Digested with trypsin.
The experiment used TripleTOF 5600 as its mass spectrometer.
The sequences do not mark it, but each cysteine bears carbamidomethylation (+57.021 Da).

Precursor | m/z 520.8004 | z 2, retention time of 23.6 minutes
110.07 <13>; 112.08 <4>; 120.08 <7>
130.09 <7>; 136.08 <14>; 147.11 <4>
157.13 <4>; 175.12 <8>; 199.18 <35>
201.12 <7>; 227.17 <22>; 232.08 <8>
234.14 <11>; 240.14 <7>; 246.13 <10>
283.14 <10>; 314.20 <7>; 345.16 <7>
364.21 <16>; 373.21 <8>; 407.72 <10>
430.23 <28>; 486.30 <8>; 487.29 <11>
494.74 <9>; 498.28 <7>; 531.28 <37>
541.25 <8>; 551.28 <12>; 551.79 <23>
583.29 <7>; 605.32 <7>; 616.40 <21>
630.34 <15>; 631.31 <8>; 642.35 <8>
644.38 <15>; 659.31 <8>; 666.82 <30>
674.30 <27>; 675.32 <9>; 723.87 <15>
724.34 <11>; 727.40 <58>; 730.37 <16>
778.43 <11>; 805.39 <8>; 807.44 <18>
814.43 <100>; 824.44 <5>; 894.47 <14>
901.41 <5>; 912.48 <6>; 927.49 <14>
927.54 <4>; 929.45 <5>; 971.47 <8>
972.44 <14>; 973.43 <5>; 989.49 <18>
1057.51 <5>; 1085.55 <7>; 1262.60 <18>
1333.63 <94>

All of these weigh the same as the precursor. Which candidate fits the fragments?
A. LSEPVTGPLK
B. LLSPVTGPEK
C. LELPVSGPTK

B, which is LLSPVTGPEK. Matched b and y ions per candidate: 2 for A, 10 for B and 1 for C.

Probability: 99%
What each peak is: 147.11 [y_1], 373.21 [y_3], 430.23 [y_4], 531.28 [y_5], 630.34 [y_6], 727.40 [y_7], 364.21 [y_7^2], 814.43 [y_8], 407.72 [y_8^2], 227.17 [b_2], 199.18 [a_2]